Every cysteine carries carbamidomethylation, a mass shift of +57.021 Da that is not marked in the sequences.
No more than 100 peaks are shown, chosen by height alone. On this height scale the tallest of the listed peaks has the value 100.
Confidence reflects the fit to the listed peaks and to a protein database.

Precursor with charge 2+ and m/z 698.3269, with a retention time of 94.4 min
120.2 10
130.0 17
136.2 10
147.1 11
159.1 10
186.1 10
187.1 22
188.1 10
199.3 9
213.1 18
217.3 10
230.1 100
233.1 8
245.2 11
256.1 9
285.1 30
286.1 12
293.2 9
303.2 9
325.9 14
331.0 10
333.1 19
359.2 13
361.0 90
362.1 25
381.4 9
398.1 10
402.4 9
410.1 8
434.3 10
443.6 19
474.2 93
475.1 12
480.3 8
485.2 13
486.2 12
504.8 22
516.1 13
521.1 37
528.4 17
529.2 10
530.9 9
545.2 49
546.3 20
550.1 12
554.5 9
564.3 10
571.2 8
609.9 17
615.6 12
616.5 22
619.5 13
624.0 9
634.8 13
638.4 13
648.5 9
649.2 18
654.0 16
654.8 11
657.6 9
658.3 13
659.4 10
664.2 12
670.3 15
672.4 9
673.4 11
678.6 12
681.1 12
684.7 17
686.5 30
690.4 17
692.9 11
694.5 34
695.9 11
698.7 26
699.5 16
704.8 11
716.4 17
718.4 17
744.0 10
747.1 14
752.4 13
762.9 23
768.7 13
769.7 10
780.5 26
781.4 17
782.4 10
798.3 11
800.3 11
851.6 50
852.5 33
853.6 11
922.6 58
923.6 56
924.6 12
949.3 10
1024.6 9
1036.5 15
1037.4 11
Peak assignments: 147.1 (y1); 303.2 (y3); 434.3 (y4); 521.1 (y5); 649.2 (y6); 780.5 (y7); 851.6 (y8); 922.6 (y9); 230.1 (b2); 361.0 (b3); 474.2 (b4); 545.2 (b5); 285.1 (y3-H2O); 333.1 (a3); 362.1 (b3 M+1); 475.1 (b4 M+1); 546.3 (b5 M+1); 852.5 (y8 M+1)
Matches: {"[+43.0058]-GEMLAAMQSMGVK": "90%"}
Modified residues: carbamylation on the N-terminus; Elemental formula: C56H98N16O19S3; Calculated monoisotopic mass: 1394.6356 Da; Precursor error: +2.6 ppm; Share of listed intensity explained: 38%; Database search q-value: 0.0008; Protein match: Glutamine synthetase (glnA, A0A1S1P5A7); Observed mass: 1394.639 Da; Stretches of unproven order: G1-E2, G11-V12

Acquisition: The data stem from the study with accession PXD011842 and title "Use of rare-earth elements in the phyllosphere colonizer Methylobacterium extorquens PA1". The origin of the sample is Methylorubrum extorquens PA1. Sample conditions: strain: PA1; material: bacterial cells; setting: in planta (Arabidopsis thaliana phyllosphere). Digestion was done with trypsin. Spectra from Orbitrap Fusion, fragmentation method HCD. The fragment scans are low resolution (about ±0.5 m/z).